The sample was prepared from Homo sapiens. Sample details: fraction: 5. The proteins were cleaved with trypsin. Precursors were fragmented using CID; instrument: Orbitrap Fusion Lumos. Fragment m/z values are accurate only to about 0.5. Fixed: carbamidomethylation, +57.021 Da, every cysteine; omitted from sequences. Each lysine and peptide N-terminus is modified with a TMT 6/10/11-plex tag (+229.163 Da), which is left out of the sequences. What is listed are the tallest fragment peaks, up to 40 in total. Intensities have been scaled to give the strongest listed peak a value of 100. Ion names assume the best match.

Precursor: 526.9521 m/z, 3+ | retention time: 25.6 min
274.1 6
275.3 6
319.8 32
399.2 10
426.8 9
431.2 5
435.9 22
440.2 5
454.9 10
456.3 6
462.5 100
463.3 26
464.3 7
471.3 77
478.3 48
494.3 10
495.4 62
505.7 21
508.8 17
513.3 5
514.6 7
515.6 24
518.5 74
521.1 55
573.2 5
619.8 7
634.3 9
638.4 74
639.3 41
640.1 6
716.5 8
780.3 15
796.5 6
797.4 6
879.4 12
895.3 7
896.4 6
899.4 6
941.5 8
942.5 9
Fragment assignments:
* 319.8 = y(6)(2+)
* 426.8 = b(6)-18(2+)
* 435.9 = b(6)(2+)
* 440.2 = y(4)
* 462.5 = b(7)-18(2+)
* 471.3 = b(7)(2+)
* 518.5 = y(10)-18(2+)
* 521.1 = p-18(3+)
* 638.4 = y(6)
* 639.3 = y(6) iso1
* 941.5 = b(7)
Candidate: QPAQDTAPTPAPR (prob. 0.90)
Mods: only the fixed ones
Mass error: -1.3 ppm
Share of listed intensity explained: 57%
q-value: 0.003
Source protein: EH domain-binding protein 1-like protein 1 (EHBP1L1, Q8N3D4)